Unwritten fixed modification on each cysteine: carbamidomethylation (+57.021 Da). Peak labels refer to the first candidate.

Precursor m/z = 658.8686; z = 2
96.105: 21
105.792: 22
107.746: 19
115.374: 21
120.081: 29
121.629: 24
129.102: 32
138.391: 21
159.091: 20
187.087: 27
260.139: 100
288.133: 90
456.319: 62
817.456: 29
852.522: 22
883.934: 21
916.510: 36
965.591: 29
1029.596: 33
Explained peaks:
456.32	y(4)
817.46	y(7) +DM(+15.99)V
916.51	y(8) +V
1029.60	y(9) +L
288.13	b(2) +TW
129.10	y(1)-H2O
852.52	y(8)-CH4SO
260.14	a(2)
159.09	immonium W
Proposed sequence: TWLVDM(+15.99)VPVLK
Reliability: 0.90
Next best: none close
PTMs: oxidation on M6
Formula: C62H101N13O16S
Calculated mass: 1315.7210 Da
Matched intensity: 64%
Cleavages seen: 4 of 10
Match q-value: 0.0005
Observed mass: 1315.723 Da
Order not shown by the fragments: T1-W2, D5-V7, P8-K11

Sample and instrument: The sample analysed here came from Aspergillus brasiliensis CBS 101740. Conditions of this sample: strain: CBS 101740; material: conidia; treatment: pulsed light; dose: 1.24 J/cm2. Protein digestion was performed with trypsin. Spectrometer: Q Exactive HF.